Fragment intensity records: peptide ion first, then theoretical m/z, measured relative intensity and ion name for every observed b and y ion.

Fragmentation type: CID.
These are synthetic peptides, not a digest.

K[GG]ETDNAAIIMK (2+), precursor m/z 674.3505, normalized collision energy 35
278.153	190	y2
372.188	240	b2
391.237	400	y3
422.693	10	b7++
473.235	90	b3
479.235	40	b8++
488.760	20	y9++
504.321	170	y4
535.777	30	b9++
575.359	110	y5
588.262	100	b4
601.298	60	b10++
646.396	210	y6
702.305	30	b5
760.439	190	y7
773.342	80	b6
844.380	120	b7
875.466	190	y8
957.464	410	b8
976.513	999	y9
1070.548	280	b9
1105.556	80	y10
1201.588	170	b10

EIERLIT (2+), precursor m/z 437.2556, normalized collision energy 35
233.150	178	y2
243.134	143	b2
321.184	107	b5++
377.727	999	b6++
502.335	107	y4
631.377	392	y5
641.362	214	b5
754.446	963	b6

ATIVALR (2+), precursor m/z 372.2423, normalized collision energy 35
173.092	420	b2
175.119	110	y1
286.176	290	b3
288.203	90	y2
336.724	30	y6++
359.240	150	y3
385.245	70	b4
456.282	60	b5
458.309	250	y4
569.366	30	b6
571.393	999	y5

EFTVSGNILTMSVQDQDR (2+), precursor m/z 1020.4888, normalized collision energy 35
418.204	90	y3
477.234	20	b4
533.231	150	y4
564.266	20	b5
661.290	320	y5
735.331	30	b7
760.358	210	y6
782.375	30	y14++
831.909	310	y15++
847.390	999	y7
848.415	669	b8
882.433	120	y16++
961.499	120	b9
978.431	380	y8
1062.547	80	b10
1079.479	739	y9
1192.563	629	y10
1193.587	659	b11
1280.619	20	b12
1305.647	120	y11
1379.688	30	b13
1419.690	40	y12
1476.711	130	y13
1507.746	30	b14
1563.743	180	y14
1622.773	20	b15
1750.832	10	b16
1865.859	10	b17

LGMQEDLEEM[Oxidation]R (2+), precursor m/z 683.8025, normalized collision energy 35
302.153	60	b3
322.154	150	y2
430.212	150	b4
451.197	490	y3
469.200	30	y7++
533.229	180	y8++
559.254	190	b5
580.240	819	y4
598.750	669	y9++
627.260	150	y10++
674.281	539	b6
693.324	360	y5
787.365	230	b7
808.351	959	y6
916.408	220	b8
937.393	999	y7
1045.451	100	b9
1065.452	390	y8
1192.486	70	b10
1196.492	20	y9
1253.514	60	y10

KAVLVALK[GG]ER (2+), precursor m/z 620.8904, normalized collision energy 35
175.119	10	y1
200.139	20	b2
299.208	100	b3
304.162	80	y2
412.292	260	b4
415.248	20	y6++
469.313	20	b8++
471.790	40	y7++
511.360	420	b5
521.324	40	y8++
533.835	60	b9++
546.299	340	y3
556.843	410	y9++
582.397	220	b6
659.383	410	y4
695.481	160	b7
730.421	999	y5
829.489	639	y6
937.619	120	b8
942.573	420	y7
1041.641	270	y8
1066.662	60	b9
1112.679	759	y9

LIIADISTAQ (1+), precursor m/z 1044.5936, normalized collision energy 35
340.259	20	b3
406.193	10	y4
411.297	20	b4
519.277	40	y5
526.324	140	b5
634.304	50	y6
639.408	270	b6
705.341	50	y7
726.440	130	b7
818.425	70	y8
827.487	200	b8
898.524	999	b9